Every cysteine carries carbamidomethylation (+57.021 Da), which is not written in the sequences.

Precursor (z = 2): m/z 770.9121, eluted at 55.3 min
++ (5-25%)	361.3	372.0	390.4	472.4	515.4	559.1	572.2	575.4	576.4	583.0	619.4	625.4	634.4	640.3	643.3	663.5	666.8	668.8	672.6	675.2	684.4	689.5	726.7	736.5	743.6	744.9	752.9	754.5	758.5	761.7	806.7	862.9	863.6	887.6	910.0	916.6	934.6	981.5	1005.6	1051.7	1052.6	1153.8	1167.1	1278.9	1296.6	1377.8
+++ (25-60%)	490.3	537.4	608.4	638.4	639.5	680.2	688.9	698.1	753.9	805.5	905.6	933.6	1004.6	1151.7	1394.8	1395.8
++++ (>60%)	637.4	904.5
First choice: KLFTFPAGAAFGSVQ, very strong, 99%
Modifications: none
Molecular formula: C74H109N17O19
Calculated monoisotopic mass: 1539.8086 Da
Error: +0.7 ppm
Explained intensity: 55%
Bond coverage: 7 of 14
Organism: Acanthamoeba castellanii
Precursor neutral mass: 1539.810 Da
Termini: one end was not made by the enzyme
Order not fixed by the main ion series: K1-T4, P6-A7, G8-A9, G12-V14
Marked peaks:
  361.3 a3
  390.4 y4
  472.4 b4-H2O
  490.3 b4
  537.4 y5
  608.4 y6
  619.4 b5-H2O
  637.4 b5
  638.4 b5 13C
  698.1 b14^2
  736.5 y8
  805.5 b7
  806.7 b7 13C
  904.5 y10
  905.6 y10 13C
  916.6 b9-NH3
  933.6 b9
  1004.6 b10
  1005.6 b10 13C
  1051.7 y11
  1151.7 b11
  1377.8 b14-NH3
  1394.8 b14
  1395.8 b14 13C

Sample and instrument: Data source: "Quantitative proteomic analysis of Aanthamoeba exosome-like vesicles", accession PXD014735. The sample was obtained from Acanthamoeba castellanii. Recorded for this sample: strain: ATCC 30010; material: extracellular vesicles from culture supernatant; medium: PYG medium (proteose peptone yeast extract glucose); extract: exosome-like vesicle protein, trypsin digest, desalted. Enzyme: trypsin. Spectra were acquired by CID fragmentation; the instrument was LTQ Orbitrap. Fragments were measured at unit resolution, so match them within 0.5 m/z.